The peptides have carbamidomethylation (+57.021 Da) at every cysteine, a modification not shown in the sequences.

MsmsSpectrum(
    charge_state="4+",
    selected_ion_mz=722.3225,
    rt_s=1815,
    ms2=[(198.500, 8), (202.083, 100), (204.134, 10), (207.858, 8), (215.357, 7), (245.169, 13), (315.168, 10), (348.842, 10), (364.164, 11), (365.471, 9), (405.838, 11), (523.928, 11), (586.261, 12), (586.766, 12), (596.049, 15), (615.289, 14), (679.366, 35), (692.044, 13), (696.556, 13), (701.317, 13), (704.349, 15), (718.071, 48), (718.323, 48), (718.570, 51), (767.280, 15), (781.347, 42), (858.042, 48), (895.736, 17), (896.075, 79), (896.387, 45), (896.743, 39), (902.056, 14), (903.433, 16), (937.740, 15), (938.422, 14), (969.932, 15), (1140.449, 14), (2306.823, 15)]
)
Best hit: SNLTEHEHFHTREKPFECNECGK
Assignment confidence: 90%
Modifications: only the fixed ones; Molecular formula: C121H180N38O41S2; Monoisotopic mass: 2885.2610 Da; Intensity explained: 54%; Bonds covered: 9 of 22; Observed mass: 2885.261 Da; Order not shown by the fragments: S1-N2, T4-E5, H6-H8, H10-K14, P15-E17, C18-E20, G22-K23
Peak labels: [(202.083, "b2"), (718.570, "parent-NH3++++ 13C2"), (858.042, "y20+++"), (718.071, "parent-NH3++++"), (718.323, "parent-NH3++++ 13C"), (896.387, "y14++"), (781.347, "y18+++"), (895.736, "y21+++"), (767.280, "y6"), (969.932, "y15++"), (1140.449, "y9"), (364.164, "y3"), (315.168, "b3"), (204.134, "y2")]

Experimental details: Organism(s): Homo sapiens. The sample: strain: U2OS; extract: His10-SUMO-2 conjugate purification (denaturing). The protease here was trypsin. Fragmentation by HCD.